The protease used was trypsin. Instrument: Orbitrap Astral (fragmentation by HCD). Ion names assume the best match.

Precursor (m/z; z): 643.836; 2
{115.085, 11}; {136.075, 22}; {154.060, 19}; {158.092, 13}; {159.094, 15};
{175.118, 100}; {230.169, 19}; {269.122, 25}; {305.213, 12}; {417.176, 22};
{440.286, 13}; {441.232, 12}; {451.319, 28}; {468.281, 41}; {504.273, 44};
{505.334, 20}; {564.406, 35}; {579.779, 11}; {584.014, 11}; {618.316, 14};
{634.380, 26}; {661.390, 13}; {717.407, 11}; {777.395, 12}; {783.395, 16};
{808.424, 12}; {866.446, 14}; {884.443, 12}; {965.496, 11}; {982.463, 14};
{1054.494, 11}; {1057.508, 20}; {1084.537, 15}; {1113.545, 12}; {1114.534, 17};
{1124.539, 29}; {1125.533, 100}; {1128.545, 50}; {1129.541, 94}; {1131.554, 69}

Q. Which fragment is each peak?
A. 175.118: y1 +R | 504.273: y4 +TVE | 468.281: b1 +(tmtpro)-Y | 783.395: b3 +WE | 884.443: b4 +T | 158.092: y1-NH3 | 965.496: b5-H2O | 440.286: a1 | 417.176: int WET | 136.075: Imm-Y | 159.094: Imm-W | 305.213: intact tag

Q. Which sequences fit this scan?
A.
1. (tmtpro)-YWETVER 0.95

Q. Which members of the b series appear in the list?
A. b1, b3 and b4.

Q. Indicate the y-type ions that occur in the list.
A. y1 and y4.

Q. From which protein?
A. Acetyl-coenzyme A synthetase 2-like, mitochondrial (ACSS1, Q9NUB1), residues 372 to 378.

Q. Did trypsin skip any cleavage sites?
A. None were missed.